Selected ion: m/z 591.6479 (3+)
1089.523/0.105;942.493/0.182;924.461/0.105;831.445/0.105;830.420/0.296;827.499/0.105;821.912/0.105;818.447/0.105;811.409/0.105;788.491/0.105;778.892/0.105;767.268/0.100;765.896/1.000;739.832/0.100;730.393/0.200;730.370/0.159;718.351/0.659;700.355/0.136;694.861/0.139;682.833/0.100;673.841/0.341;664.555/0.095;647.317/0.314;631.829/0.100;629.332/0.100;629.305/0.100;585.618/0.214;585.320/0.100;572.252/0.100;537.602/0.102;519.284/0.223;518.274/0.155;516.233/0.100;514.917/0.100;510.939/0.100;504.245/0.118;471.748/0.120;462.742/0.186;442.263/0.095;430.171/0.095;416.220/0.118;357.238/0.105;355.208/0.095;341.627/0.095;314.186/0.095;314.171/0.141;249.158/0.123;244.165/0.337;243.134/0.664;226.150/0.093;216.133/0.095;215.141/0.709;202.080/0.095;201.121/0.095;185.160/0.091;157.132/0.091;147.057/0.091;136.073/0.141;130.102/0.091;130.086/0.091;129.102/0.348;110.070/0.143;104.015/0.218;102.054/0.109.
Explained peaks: {"355.208": "y3+", "518.274": "y4+", "647.317": "y5+", "718.351": "y6+", "831.445": "y7+", "416.220": "y7++", "1089.523": "y11+", "673.841": "y13++", "730.370": "y14++", "765.896": "y15++", "510.939": "y15+++", "830.420": "y16++", "243.134": "b2+", "314.171": "b3+", "942.493": "b10+", "471.748": "b10++", "129.102": "y1-H2O+", "130.086": "y1-NH3+", "201.121": "y2-NH3+", "629.305": "y5-H2O+", "821.912": "y16-NH3++", "924.461": "b10-H2O+", "462.742": "b10-H2O++", "519.284": "b11-H2O++", "215.141": "a2+", "202.080": "internal GGS", "430.171": "internal EYH", "442.263": "internal EALK", "102.054": "E immonium", "110.070": "H immonium", "136.073": "Y immonium"}
ID: LEALKEGGGSLAEYHAK
Assignment confidence: 99%
Modified residues: none | Elemental formula: C78H125N21O26 | Theoretical neutral mass: 1771.9105 Da | Matched intensity: 65% | Cleavages seen: 10 of 16 | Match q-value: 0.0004 | Source protein: Apolipoprotein A-I (APOA1, P15497) | Residues: 201-217 | Protein's organism: Bos taurus | Measured neutral mass: 1771.922 Da

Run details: Source organism: Homo sapiens. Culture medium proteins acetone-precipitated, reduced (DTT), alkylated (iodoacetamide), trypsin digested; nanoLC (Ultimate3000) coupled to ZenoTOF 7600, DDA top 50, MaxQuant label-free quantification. Conditions of this sample: strain: SH-SY5Y; material: culture medium (secretome); differentiation: retinoic acid and BDNF; dose: 100 µg/mL; medium: DMEM with 10% FBS; method: nanoLC ZenoTOF 7600 DDA. Protease used: trypsin. The spectra were recorded with HCD fragmentation.